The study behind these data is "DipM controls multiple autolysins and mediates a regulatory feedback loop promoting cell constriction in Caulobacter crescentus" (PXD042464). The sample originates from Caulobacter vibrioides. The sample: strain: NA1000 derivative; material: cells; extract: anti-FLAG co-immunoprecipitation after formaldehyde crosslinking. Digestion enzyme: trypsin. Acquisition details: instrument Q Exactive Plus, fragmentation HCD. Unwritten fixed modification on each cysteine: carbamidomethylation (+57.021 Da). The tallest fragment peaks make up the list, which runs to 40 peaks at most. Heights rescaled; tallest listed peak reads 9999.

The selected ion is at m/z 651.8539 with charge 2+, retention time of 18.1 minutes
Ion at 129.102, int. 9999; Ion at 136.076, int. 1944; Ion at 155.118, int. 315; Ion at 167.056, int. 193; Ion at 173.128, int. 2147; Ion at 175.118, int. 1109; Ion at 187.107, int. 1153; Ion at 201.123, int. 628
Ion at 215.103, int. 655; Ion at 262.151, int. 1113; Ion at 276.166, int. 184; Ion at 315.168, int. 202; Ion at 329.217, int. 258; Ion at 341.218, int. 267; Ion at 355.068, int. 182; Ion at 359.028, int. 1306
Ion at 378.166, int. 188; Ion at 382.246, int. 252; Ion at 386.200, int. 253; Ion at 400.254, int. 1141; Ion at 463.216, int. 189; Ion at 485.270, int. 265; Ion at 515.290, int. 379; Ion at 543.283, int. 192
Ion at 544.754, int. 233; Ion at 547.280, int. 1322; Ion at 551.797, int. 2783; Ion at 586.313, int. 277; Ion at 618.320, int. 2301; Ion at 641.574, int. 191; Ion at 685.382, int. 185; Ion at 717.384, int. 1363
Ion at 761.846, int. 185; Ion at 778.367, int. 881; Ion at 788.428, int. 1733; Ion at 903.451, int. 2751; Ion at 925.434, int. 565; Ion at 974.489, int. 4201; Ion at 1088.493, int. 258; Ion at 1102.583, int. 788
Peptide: SLKADAVAGVESR
ID confidence: confident, 99%
Modified residues: none
Calculated mass: 1301.6939 Da
Precursor mass error: -0.5 ppm
Cleavages seen: 9 of 12
Protein's organism: Caulobacter vibrioides
Precursor neutral mass: 1301.693 Da
Residues the ladder does not order: S1-L2, G9-E11
Ions assigned:
a2: 173.13
y1: 175.12
b2: 201.12
y2: 262.15
internal-KAD: 315.17
b3: 329.22
b4-H2O: 382.25
y8-NH3++: 386.20
b4: 400.25
b5: 515.29
y11-NH3++: 543.28
y5: 547.28
y11++: 551.80
b6: 586.31
y6: 618.32
b7: 685.38
y7: 717.38
y8: 788.43
y9: 903.45
y10: 974.49
y11: 1102.58